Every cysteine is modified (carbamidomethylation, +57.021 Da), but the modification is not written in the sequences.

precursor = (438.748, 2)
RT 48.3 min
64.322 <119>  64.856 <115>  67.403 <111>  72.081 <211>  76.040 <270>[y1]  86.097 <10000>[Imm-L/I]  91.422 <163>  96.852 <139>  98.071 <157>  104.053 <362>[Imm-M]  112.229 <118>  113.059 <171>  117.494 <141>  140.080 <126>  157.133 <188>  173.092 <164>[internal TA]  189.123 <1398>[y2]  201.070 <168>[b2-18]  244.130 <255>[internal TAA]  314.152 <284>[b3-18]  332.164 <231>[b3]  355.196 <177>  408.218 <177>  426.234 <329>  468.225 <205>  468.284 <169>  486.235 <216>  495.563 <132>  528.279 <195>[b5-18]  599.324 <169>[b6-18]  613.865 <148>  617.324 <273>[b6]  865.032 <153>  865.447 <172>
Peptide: MSLITAALG
Posterior probability: 0.98
Runners-up: none found
Formula: C38H69N9O12S
Calculated mass: 875.4786 Da
Bonds covered: 4 of 8
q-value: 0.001
Protein: Phosphate acetyltransferase (pta, E6MEX0)
Protein positions: 328-336
Stretches of unproven order: M1-L3, I4-A6

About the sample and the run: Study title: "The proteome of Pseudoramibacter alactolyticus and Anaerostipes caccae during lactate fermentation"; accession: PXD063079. Organisms in this study: Anaerostipes caccae and Pseudoramibacter alactolyticus. The sample was digested using trypsin. The mass spectrometer used was Q Exactive, with HCD as the fragmentation method.